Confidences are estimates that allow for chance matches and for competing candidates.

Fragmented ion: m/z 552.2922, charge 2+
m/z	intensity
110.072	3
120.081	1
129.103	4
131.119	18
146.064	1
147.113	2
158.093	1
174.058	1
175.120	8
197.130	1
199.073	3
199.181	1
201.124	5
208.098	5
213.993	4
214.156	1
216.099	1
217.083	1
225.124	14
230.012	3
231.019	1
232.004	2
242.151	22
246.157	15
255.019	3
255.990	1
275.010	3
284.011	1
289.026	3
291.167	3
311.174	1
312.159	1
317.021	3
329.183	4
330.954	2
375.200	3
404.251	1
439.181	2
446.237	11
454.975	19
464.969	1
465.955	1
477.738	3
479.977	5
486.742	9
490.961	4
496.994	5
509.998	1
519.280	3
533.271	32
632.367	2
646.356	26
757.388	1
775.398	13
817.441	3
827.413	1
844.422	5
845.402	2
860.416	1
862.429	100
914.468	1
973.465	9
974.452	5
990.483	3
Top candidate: LQSELSAEAR (prob. 99%)
PTMs: none; Share of listed intensity explained: 70%; Bonds covered: 9 of 9; Taxon: Homo sapiens; Precursor neutral mass: 1102.570 Da; Order taken from the database: none
Fragment ions: y1-NH3 158.093, y1 175.120, int. SE-H2O 199.073, int. LS 201.124, a2 214.156, int. QS 216.099, int. SE 217.083, b2-NH3 225.124, b2 242.151, y2 246.157, b3-H2O 311.174, b3-NH3 312.159, b3 329.183, y3 375.200, y4 446.237, y9-H2O 2+ 486.742, y5 533.271, y6 646.356, y7-H2O 757.388, y7 775.398, y8-H2O 844.422, y8-NH3 845.402, y8 862.429, y9-NH3 973.465, y9 990.483

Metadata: The sample is from Homo sapiens. Fragment ions were generated by HCD.